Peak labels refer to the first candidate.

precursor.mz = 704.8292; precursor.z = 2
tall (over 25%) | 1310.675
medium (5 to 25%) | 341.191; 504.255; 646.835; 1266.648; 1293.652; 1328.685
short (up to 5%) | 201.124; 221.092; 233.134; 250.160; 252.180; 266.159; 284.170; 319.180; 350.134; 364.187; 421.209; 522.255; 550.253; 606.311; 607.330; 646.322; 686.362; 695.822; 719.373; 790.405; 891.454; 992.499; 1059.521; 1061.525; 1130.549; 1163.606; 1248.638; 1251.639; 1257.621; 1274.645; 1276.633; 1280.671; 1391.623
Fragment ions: y5 = 719.373 | y6 = 790.405 | y7 = 891.454 | y8 = 992.499 | b2 = 250.160 | y9-H3PO4 = 1061.525 | b2-NH3 = 233.134 | b3-H3PO4 = 319.180 | b10-H3PO4 = 1130.549 | p-H2O 2+ = 695.822
Likeliest peptide: SR[+6.0201]S[+79.9663]TTAHSWQR[+6.0201], good, 85%
Calculated monoisotopic mass: 1407.6447 Da | Error: -0.6 ppm | Matched intensity: 8% | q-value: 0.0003 | Taxon: Homo sapiens | Order taken from the database: S1-R2, H7-R11

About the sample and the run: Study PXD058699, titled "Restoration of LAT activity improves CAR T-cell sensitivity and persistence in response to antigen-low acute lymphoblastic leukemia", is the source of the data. Organism: Homo sapiens. Digestion was done with trypsin. The peptides were measured on Q Exactive HF-X. The peak lists were processed by MaxQuant, which moves fragments of known charge to their 1+ m/z.